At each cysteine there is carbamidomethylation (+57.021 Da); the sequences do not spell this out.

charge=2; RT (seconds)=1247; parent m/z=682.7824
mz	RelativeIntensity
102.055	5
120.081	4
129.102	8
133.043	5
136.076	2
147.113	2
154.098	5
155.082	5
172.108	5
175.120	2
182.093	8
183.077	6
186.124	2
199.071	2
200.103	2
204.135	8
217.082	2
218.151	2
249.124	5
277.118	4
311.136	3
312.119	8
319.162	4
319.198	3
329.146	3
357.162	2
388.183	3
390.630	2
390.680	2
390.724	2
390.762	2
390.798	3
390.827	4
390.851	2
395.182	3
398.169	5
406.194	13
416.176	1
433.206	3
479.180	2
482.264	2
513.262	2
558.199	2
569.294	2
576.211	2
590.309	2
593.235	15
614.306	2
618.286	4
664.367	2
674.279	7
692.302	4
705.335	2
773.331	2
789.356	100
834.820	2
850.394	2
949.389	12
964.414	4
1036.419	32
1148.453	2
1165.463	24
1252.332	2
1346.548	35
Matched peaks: 102.055 = immonium E; 133.043 = immonium C(cam); 172.108 = a(2); 182.093 = b(2)-H2O; 183.077 = b(2)-NH3; 199.071 = int ES-H2O; 200.103 = b(2); 217.082 = int ES; 311.136 = b(3)-H2O; 312.119 = b(3)-NH3; 329.146 = b(3); 357.162 = int CPV; 388.183 = a(4); 395.182 = y(6)(2+); 398.169 = b(4)-H2O; 416.176 = b(4); 433.206 = y(3); 513.262 = int PVCR; 558.199 = b(5)-H2O; 576.211 = b(5); 593.235 = y(4); 692.302 = y(5); 789.356 = y(6); 949.389 = y(7); 1036.419 = y(8); 1165.463 = y(9)
Shortlist:
  QAESCPVCREE (0.99)
Formula: C52H85N17O22S2 | Calculated mass: 1363.5496 Da | Mass error: +0.4 ppm | Matched intensity: 62% | Backbone bonds with an ion: 7 of 10 | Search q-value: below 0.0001 | Precursor neutral mass: 1363.550 Da

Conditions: Recorded for this sample: organism: Treponema phagedenis; material: cell pellet. Protease used: trypsin. Analysis was carried out on Q Exactive.